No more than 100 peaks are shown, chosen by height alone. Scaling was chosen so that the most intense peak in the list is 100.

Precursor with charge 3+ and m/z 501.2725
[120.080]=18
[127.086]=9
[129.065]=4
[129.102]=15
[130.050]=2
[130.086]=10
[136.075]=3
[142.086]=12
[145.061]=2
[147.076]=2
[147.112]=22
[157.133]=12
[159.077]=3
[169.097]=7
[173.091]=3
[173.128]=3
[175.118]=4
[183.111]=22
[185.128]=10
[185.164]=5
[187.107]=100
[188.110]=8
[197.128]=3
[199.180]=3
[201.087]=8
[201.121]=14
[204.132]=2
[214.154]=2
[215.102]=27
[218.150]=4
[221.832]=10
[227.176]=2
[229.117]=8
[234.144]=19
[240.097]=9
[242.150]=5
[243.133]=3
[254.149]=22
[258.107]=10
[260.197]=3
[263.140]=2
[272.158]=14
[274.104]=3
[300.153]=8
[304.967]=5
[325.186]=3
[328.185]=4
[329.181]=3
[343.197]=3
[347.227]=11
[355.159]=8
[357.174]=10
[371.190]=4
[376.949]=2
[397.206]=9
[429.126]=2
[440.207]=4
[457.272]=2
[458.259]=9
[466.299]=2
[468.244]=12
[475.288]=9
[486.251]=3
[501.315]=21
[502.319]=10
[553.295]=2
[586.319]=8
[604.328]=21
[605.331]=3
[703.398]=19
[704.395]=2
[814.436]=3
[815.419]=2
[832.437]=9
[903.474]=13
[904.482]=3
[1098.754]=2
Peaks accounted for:
| m/z | ion |
|---|---|
| 129.10 | y1-H2O |
| 130.09 | y1-NH3 |
| 147.11 | y1 |
| 157.13 | internal AL-CO |
| 159.08 | internal SA |
| 173.09 | internal AE-CO |
| 173.13 | internal LS-CO |
| 183.11 | internal LS-H2O |
| 185.13 | internal AL |
| 187.11 | a2 |
| 188.11 | a2 13C |
| 201.09 | internal AE |
| 201.12 | internal LS |
| 214.15 | internal QL-CO |
| 215.10 | b2 |
| 229.12 | internal EV |
| 234.14 | y2 |
| 240.10 | internal EQ-H2O |
| 242.15 | internal QL |
| 254.15 | internal LSA-H2O |
| 258.11 | internal EQ |
| 272.16 | internal LSA |
| 300.15 | internal AEV |
| 328.19 | b3 |
| 329.18 | internal QLS |
| 343.20 | y6-H2O(2+) |
| 347.23 | y3 |
| 357.17 | internal VEQ |
| 371.19 | internal EQL |
| 397.21 | b4-H2O |
| 457.27 | y4-H2O |
| 458.26 | y4-NH3 |
| 468.24 | b5-H2O |
| 475.29 | y4 |
| 486.25 | b5 |
| 586.32 | y5-H2O |
| 604.33 | y5 |
| 605.33 | y5 13C |
| 703.40 | y6 |
| 704.40 | y6 13C |
| 832.44 | y7 |
| 903.47 | y8 |
| 904.48 | y8 13C |
Potential peptides:
1. DVLSALAEVEQLSK (very high)
Mods: none
Precursor mass error: -5.2 ppm
Matched intensity: 75%
Bonds covered: 11 of 13
Protein match: Laminin subunit beta-1 (Lamb1, P02469)
Residues: 1450-1463
Measured neutral mass: 1500.796 Da
Order taken from the database: D1-V2, S4-A5

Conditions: The sample analysed here came from Mus musculus. The sample: material: male germ cells; fraction: fraction 2. Enzyme used for proteolysis: trypsin. The peptide ions were fragmented by HCD; the mass spectrometer was Q Exactive HF.